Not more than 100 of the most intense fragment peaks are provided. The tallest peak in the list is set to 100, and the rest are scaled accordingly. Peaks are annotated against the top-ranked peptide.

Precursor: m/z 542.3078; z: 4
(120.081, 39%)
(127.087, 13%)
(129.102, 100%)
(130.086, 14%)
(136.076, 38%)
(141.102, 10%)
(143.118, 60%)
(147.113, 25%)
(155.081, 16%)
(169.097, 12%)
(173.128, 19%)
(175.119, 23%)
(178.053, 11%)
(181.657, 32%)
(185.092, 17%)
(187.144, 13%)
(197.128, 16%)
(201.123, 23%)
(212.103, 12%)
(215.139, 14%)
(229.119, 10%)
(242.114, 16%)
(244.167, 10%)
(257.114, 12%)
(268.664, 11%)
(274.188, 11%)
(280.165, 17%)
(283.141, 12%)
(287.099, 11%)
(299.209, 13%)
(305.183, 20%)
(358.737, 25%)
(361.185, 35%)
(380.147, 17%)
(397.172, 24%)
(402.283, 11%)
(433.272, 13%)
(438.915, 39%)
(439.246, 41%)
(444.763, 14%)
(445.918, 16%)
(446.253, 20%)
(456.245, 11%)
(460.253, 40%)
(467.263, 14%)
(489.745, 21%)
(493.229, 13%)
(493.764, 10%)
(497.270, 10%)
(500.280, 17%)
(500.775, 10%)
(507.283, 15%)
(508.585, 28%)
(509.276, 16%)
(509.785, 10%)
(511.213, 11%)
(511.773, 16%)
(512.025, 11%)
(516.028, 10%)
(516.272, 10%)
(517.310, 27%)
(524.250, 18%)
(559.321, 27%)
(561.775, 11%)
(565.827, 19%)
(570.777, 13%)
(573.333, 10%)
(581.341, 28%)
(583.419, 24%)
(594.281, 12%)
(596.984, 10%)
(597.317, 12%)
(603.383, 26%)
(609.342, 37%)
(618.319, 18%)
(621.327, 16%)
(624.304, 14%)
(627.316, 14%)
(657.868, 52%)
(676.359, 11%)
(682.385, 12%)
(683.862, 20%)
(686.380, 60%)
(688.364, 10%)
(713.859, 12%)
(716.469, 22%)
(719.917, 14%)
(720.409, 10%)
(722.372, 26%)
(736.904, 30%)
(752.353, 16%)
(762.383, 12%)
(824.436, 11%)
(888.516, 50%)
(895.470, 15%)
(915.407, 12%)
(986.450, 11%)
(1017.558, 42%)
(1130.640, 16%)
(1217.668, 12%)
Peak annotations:
ion	m/z
y1	147.113
y3	305.183
y6	603.383
y7	716.469
y7(2+)	358.737
y9	888.516
y9(2+)	444.763
y10	1017.558
y11	1130.640
y11(2+)	565.827
y12	1217.668
y12(2+)	609.342
y13(2+)	657.868
y13(3+)	438.915
y14(2+)	686.380
y15(2+)	736.904
b2	299.209
b5	581.341
y1-H2O	129.102
y1-NH3	130.086
y10-H2O(2+)	500.280
y10-NH3(2+)	500.775
b2-H2O(2+)	141.102
b10-H2O(2+)	509.785
a1	143.118
internal GPS	242.114
internal GPQ	283.141
internal PQITG	497.270
y13(3+)+i	439.246
Peptide: [+57.0215]-LKGPQITGPSLEGDLGLKGTK
Reliability: 0.50
Competing matches: LK[+57.0215]GPQITGPSLEGDLGLKGTK [0.20]; anything else [0.30]
Same sequence; the site is what is uncertain.

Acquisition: Species of origin: Mus musculus. Sample conditions: material: keratinocytes; genotype: Cre-inducible TurboID-MAP3K1 transgenic. Protein cleavage by trypsin. Instrument: Orbitrap Eclipse, HCD.